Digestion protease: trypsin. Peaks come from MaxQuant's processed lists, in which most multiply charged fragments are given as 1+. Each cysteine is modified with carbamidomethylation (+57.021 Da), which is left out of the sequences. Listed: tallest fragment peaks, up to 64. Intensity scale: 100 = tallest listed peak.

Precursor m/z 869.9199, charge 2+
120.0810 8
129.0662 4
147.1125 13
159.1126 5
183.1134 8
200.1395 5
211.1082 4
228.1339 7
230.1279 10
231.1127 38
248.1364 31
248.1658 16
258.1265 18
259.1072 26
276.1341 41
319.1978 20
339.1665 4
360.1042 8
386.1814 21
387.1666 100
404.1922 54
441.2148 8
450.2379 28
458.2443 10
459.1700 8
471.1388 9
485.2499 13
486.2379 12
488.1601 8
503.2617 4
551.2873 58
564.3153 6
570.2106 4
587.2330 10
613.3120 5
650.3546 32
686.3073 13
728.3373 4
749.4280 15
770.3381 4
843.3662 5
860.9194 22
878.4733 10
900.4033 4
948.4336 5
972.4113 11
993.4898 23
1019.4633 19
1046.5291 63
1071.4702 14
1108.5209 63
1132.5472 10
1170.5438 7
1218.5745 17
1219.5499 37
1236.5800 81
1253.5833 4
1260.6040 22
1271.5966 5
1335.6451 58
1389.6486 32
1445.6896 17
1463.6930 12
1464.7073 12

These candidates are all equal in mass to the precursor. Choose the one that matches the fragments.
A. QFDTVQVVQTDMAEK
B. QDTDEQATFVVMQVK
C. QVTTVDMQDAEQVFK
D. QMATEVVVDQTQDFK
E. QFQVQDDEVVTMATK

Choose E, QFQVQDDEVVTMATK.

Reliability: confident
Identified fragments:
| m/z | ion |
|---|---|
| 147.11 | y1+ |
| 319.20 | y3+ |
| 450.24 | y4+ |
| 551.29 | y5+ |
| 650.35 | y6+ |
| 749.43 | y7+ |
| 878.47 | y8+ |
| 993.49 | y9+ |
| 1108.52 | y10+ |
| 1236.58 | y11+ |
| 1335.65 | y12+ |
| 1463.69 | y13+ |
| 276.13 | b2+ |
| 404.19 | b3+ |
| 503.26 | b4+ |
| 1218.57 | y11-H2O+ |
| 1219.55 | y11-NH3+ |
| 1445.69 | y13-H2O+ |
| 258.13 | b2-H2O+ |
| 259.11 | b2-NH3+ |
| 386.18 | b3-H2O+ |
| 387.17 | b3-NH3+ |
| 485.25 | b4-H2O+ |
| 486.24 | b4-NH3+ |
| 613.31 | b5-H2O+ |
| 728.34 | b6-H2O+ |
| 843.37 | b7-H2O+ |
| 972.41 | b8-H2O+ |
| 1071.47 | b9-H2O+ |
| 1170.54 | b10-H2O+ |
| 1271.60 | b11-H2O+ |
| 248.14 | a2+ |
| 860.92 | precursor-H2O++ |
| 200.14 | int. QV-CO |
| 228.13 | int. QV |
| 360.10 | int. DDE |
| 459.17 | int. DDEV |
| 488.16 | int. QDDE |
| 120.08 | imm F |
| 1464.71 | y13+ isotope |